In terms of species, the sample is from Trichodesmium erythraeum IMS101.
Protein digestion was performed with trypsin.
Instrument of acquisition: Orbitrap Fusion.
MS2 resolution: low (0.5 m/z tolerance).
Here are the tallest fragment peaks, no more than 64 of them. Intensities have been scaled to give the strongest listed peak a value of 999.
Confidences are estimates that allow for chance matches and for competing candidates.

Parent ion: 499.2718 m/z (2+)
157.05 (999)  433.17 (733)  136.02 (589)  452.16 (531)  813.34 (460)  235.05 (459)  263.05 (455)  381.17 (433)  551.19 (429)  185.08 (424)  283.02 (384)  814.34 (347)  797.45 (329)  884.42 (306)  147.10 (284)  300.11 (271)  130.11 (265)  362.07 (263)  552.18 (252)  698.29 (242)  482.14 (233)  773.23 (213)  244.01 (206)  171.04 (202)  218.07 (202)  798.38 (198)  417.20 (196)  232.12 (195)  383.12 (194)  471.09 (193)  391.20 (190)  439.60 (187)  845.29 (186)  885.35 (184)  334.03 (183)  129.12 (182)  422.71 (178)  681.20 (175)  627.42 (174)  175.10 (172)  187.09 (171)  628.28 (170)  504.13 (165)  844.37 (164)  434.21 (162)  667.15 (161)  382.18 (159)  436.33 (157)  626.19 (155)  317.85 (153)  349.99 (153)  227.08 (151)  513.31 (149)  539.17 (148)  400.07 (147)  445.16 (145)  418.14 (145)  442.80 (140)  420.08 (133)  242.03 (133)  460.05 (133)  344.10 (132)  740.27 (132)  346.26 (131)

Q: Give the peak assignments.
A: 147.10: y1 +K, 218.07: y2 +A, 381.17: y3 +Y, 452.16: y4 +A, 551.19: y5 +V, 698.29: y6 +F, 813.34: y7 +D, 884.42: y8 +A, 442.80: y8^2+, 185.08: b2 +LA, 300.11: b3 +D, 157.05: a2, 136.02: imm(Y), 382.18: y3 iso1, 885.35: y8 iso1

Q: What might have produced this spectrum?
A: LADFVAYAK
Match confidence: 99%
Not ruled out: none in contention

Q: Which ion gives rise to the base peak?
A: m/z 157.05 is labelled a2, which refers to the first 2 residues (LA), charge 1+, minus CO.

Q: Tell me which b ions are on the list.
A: b2 and b3.